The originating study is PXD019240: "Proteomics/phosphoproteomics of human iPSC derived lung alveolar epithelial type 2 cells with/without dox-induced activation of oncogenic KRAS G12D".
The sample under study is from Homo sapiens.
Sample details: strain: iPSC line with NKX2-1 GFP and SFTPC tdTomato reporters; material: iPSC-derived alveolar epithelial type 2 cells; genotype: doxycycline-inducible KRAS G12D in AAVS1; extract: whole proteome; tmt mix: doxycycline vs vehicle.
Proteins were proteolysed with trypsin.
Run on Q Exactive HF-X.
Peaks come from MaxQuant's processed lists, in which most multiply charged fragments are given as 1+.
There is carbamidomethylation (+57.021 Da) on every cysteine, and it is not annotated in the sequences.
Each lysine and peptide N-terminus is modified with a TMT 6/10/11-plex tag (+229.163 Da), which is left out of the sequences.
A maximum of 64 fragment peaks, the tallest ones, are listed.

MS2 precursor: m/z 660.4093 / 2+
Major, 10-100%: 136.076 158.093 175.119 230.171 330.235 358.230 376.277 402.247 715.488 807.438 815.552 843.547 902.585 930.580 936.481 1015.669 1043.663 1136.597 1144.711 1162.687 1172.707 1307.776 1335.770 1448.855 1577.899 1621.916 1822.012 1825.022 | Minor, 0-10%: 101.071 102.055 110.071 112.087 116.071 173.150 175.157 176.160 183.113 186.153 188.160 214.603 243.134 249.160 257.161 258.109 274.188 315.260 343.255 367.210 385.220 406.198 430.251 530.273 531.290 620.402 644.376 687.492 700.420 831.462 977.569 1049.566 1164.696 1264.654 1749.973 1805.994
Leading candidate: LTQQMIK
Confidence: fairly high
Error: -0.6 ppm
Bond coverage: 4 of 6
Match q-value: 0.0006
Organism: Homo sapiens
Neutral mass: 1318.804 Da
Order taken from the database: T2-Q4
Annotation: 376.277 is y1 +K | 620.402 is y3 +MI | 977.569 is y6 +TQQ | 343.255 is b1 +L | 700.420 is b4 +TQQ | 831.462 is b5 +M | 430.251 is y5-NH3^2 | 315.260 is a1 | 101.071 is immonium Q | 230.171 is whole tag